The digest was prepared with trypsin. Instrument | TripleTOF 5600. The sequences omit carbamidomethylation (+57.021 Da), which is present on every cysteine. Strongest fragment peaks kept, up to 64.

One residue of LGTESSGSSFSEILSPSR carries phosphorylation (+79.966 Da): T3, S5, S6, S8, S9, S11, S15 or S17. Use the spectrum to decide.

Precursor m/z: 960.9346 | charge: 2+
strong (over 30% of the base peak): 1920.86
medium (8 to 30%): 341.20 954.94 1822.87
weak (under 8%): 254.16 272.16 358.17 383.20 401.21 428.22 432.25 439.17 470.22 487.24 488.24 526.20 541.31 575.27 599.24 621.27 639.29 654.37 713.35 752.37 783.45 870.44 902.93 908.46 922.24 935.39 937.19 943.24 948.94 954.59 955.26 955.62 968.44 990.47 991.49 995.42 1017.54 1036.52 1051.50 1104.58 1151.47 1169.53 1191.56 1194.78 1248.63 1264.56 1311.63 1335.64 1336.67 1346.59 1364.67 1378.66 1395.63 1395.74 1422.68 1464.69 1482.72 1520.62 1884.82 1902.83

The evidence from y3 at 439.17 and b15 at 1482.72 fits S17 and not S15. Take y4 at 526.20, y5 at 639.29 and y6 at 752.37: this evidence fits S17 and not S11. When tested against y4 at 526.20, y5 at 639.29 and y6 at 752.37, the placement at S17 holds and the placement at S9 does not. It sits on S17: LGTESSGSSFSEILSPS[+79.9663]R.

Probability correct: 95%
Peak labels: 439.17 (y3), 526.20 (y4), 639.29 (y5), 752.37 (y6), 968.44 (y8), 1346.59 (y12), 272.16 (b3), 401.21 (b4), 488.24 (b5), 575.27 (b6), 1482.72 (b15), 341.20 (y3-H3PO4), 428.22 (y4-H3PO4), 541.31 (y5-H3PO4), 621.27 (y5-H2O), 783.45 (y7-H3PO4), 1017.54 (y9-H3PO4), 1104.58 (y10-H3PO4), 1248.63 (y12-H3PO4), 1335.64 (y13-H3PO4), 1422.68 (y14-H3PO4), 383.20 (b4-H2O), 470.22 (b5-H2O), 1151.47 (b12-H2O), 1264.56 (b13-H2O), 1464.69 (b15-H2O), 1920.86 (parent)